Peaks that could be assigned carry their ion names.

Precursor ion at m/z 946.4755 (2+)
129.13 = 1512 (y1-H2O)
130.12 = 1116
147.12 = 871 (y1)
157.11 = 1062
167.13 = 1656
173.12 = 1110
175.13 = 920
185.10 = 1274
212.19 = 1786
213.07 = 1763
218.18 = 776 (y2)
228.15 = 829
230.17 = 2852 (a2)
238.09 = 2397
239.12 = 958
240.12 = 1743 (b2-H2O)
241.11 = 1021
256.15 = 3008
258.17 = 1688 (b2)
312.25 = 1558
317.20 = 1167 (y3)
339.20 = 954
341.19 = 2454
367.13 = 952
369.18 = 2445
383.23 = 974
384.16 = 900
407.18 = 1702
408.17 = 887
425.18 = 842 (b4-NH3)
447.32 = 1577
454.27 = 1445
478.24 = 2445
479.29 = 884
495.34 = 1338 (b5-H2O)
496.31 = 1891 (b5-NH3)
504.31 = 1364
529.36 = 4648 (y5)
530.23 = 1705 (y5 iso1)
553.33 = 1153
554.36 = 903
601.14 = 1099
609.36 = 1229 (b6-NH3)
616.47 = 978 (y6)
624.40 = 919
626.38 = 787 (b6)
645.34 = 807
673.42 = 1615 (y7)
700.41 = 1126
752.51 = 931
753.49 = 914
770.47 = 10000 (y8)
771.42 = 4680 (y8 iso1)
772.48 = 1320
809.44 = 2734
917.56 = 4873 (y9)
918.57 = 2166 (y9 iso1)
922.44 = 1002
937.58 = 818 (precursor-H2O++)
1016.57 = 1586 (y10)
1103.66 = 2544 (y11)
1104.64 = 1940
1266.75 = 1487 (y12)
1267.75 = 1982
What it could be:
#1 QEPSALYSVFPGSPDVAK, 0.99
Modifications: none
Chemical formula: C86H130N20O28
Calculated monoisotopic mass: 1890.9363 Da
Precursor error: +0.1 ppm
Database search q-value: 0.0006
Protein: Ubiquitin 3 binding protein But2 C-terminal domain-containing protein (FOXG_09557, A0A0J9VCM1)
Residues: 41-58
Species: Fusarium oxysporum
Precursor neutral mass: 1890.936 Da
Order not fixed by the main ion series: Q1-E2, P3-L6, P14-D15

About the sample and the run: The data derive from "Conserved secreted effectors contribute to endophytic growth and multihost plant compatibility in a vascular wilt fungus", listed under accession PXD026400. The origin of the sample is Fusarium oxysporum f. sp. lycopersici 4287. Conditions of this sample: strain: 4287; extract: secreted proteins, 3 kDa cutoff concentrate, in-gel trypsin digest. The digestion used trypsin. The peptides were measured on LTQ Orbitrap Elite. Fragment m/z values are accurate only to about 0.5.